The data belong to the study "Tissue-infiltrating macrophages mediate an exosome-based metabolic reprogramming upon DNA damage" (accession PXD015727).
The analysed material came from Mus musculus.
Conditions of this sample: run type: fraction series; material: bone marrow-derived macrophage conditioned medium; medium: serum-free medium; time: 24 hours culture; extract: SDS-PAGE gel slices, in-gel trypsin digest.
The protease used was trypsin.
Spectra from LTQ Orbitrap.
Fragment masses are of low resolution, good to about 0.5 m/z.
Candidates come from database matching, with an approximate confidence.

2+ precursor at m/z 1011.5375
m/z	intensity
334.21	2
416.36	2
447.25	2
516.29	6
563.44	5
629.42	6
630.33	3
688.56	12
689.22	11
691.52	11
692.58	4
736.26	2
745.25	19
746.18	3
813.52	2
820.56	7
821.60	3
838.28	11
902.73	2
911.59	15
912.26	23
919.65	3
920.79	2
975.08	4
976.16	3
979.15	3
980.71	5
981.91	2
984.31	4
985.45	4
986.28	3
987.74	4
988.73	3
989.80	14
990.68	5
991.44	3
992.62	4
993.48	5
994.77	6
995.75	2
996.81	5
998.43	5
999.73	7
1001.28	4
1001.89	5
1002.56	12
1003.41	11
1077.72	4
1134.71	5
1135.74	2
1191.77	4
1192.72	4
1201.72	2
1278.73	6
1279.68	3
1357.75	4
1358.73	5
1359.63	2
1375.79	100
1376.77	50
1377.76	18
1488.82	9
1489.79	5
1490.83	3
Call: TVFGELPSGGGTVEKFQLR, near certain
Modified residues: none
Formula: C91H144N24O28
Theoretical neutral mass: 2021.0582 Da
Precursor mass error: +1.1 ppm
Matched intensity: 62%
Cleavages seen: 13 of 18
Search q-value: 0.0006
Source protein: Galactose mutarotase (Galm, Q8K157)
Protein positions: 7-25
Species: Mus musculus
Order taken from the database: T1-V2, G4-E5, G11-T12, Q17-R19
Fragment ions: y3 = 416.36; b5-H2O = 516.29; y4 = 563.44; b6-H2O = 629.42; y13^2 = 688.56; y5 = 691.52; y5 13C = 692.58; y14^2 = 745.25; b8-H2O = 813.52; y6 = 820.56; y6 13C = 821.60; y16^2 = 838.28; y17^2 = 911.59; y7 = 919.65; y7 13C = 920.79; y9 = 1077.72; y10 = 1134.71; y10 13C = 1135.74; y11 = 1191.77; y11 13C = 1192.72; y12 = 1278.73; y12 13C = 1279.68; y13-H2O = 1357.75; y13-NH3 = 1358.73; y13-NH3 13C = 1359.63; y13 = 1375.79; y13 13C = 1376.77; y14 = 1488.82; y14 13C = 1489.79